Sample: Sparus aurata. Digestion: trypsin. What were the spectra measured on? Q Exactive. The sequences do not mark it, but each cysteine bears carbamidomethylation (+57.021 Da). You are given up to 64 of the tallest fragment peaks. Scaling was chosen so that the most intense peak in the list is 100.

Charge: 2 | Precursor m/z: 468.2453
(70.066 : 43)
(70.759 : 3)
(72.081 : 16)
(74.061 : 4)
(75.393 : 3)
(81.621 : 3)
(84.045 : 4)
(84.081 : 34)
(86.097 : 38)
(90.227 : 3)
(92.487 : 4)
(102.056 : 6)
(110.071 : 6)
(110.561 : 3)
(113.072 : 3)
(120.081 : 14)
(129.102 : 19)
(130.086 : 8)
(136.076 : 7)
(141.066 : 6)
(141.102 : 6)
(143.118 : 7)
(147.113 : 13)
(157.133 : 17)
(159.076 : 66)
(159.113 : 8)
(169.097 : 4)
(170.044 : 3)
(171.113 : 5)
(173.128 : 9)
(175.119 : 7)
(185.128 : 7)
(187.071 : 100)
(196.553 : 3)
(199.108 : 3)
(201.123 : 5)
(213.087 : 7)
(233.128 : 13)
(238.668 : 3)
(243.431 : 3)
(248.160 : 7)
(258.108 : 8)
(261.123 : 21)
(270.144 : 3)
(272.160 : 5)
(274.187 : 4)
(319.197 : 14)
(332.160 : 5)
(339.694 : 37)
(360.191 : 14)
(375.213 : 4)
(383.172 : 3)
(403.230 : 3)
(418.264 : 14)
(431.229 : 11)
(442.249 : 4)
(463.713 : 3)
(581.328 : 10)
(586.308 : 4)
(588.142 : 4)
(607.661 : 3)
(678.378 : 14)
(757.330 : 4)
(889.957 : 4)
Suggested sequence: DAAPYVATK (0.99)
Molecular formula: C42H66N10O14
Monoisotopic mass: 934.4760 Da
Species: Sparus aurata
Order not fixed by the main ion series: D1-A2
Peak identities: 147.113 y1 | 248.160 y2 | 319.197 y3 | 418.264 y4 | 581.328 y5 | 678.378 y6 | 339.694 y6^2 | 375.213 y7^2 | 187.071 b2 | 258.108 b3 | 129.102 y1-18 | 130.086 y1-17 | 201.123 y4-17^2 | 159.076 a2 | 141.102 internal AP-28 | 143.118 internal VA-28 | 169.097 internal AP | 171.113 internal VA | 233.128 internal PY-28 | 261.123 internal PY | 272.160 internal VAT | 332.160 internal APY | 360.191 internal PYV | 431.229 internal APYV | 70.066 imm P | 72.081 imm V | 74.061 imm T | 84.081 imm K-17 | 136.076 imm Y